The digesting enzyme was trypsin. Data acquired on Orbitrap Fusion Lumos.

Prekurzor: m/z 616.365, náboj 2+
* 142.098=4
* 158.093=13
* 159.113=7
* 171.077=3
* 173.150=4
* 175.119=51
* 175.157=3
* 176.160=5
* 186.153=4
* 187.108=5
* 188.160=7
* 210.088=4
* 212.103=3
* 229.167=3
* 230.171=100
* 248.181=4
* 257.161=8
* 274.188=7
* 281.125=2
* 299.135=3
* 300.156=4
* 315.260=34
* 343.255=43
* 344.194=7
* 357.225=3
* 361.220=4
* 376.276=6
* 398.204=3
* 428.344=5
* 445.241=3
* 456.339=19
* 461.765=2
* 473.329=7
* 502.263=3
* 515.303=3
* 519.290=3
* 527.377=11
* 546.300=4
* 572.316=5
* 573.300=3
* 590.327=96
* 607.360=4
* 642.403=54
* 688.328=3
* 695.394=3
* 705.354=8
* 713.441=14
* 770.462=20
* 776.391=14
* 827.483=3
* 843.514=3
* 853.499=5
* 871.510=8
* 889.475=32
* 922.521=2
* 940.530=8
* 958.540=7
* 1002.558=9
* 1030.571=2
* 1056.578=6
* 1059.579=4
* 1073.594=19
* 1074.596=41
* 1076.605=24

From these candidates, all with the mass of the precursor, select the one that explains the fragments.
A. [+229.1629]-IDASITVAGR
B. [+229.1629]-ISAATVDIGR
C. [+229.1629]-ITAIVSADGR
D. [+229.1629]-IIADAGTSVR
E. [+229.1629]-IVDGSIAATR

[+229.1629]-IIADAGTSVR, listed as D. The b and y ion matches total 4 for A, 4 for B, 4 for C, 17 for D and 4 for E.

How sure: 0.99
Ion assignments: 175.119 = y1; 274.188 = y2; 361.220 = y3; 519.290 = y5; 590.327 = y6; 705.354 = y7; 776.391 = y8; 889.475 = y9; 445.241 = y9++; 343.255 = b1; 456.339 = b2; 527.377 = b3; 642.403 = b4; 713.441 = b5; 770.462 = b6; 871.510 = b7; 958.540 = b8; 158.093 = y1-NH3; 257.161 = y2-NH3; 344.194 = y3-NH3; 502.263 = y5-NH3; 572.316 = y6-H2O; 573.300 = y6-NH3; 688.328 = y7-NH3; 853.499 = b7-H2O; 940.530 = b8-H2O; 315.260 = a1; 428.344 = a2; 843.514 = a7; 607.360 = precursor-H2O++; 159.113 = int(SV-CO); 187.108 = int(SV); 300.156 = int(IAD); 230.171 = cleaved tag